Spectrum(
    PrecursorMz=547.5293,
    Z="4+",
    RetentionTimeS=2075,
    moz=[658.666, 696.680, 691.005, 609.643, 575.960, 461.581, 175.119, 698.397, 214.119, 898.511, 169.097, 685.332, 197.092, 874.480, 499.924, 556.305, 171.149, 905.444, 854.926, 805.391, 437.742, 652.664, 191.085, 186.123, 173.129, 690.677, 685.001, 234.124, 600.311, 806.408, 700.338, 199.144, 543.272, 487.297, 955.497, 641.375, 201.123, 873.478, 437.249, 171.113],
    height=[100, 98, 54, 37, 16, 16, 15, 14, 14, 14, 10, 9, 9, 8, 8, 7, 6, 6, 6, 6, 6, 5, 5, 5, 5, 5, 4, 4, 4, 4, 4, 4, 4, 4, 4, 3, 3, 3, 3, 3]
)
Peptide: VNFTVEDRDRGQGLYYVR - high
Mods: none | Precursor mass error: +0.6 ppm | Bond coverage: 11 of 17 | Observed mass: 2186.088 Da | Order not shown by the fragments: V5-E6, R8-D9, G11-L14, Y16-V17
Fragment matches: y1+ = 175.119; y3+ = 437.249; y4+ = 600.311; y8+ = 955.497; y9++ = 556.305; y11+++ = 461.581; y12+++ = 499.924; y14+++ = 575.960; y15+++ = 609.643; y16+++ = 658.666; y17+++ = 696.680; b2+ = 214.119; y13-NH3++ = 805.391; y14-NH3++ = 854.926; y15-NH3++ = 905.444; b2-NH3+ = 197.092; b12-H2O++ = 700.338; a2+ = 186.123; parent-NH3++++ = 543.272; internal-GL = 171.113; internal-TV-CO = 173.129; internal-TV = 201.123

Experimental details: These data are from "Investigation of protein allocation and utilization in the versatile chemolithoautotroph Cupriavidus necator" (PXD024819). The sample derives from Cupriavidus necator H16. The study asks how the chemolithoautotroph Cupriavidus necator H16 allocates its proteome across growth conditions. Cells were grown in chemostats limited by fructose, formate, succinate or ammonium, with the dilution (growth) rate raised stepwise from 0.05 to 0.25 per hour. Steady-state proteomes were quantified label-free and used to constrain a resource balance analysis model. Experimental condition: strain: H16 (DSM 428); genome: GCA_000009285.2; material: whole cells; setting: chemostat steady state; medium: minimal medium, ammonium limitation (fructose carbon source); dilution rate: 0.20 per hour. Digestion enzyme: trypsin. Instrument: Q Exactive HF; fragmentation: HCD.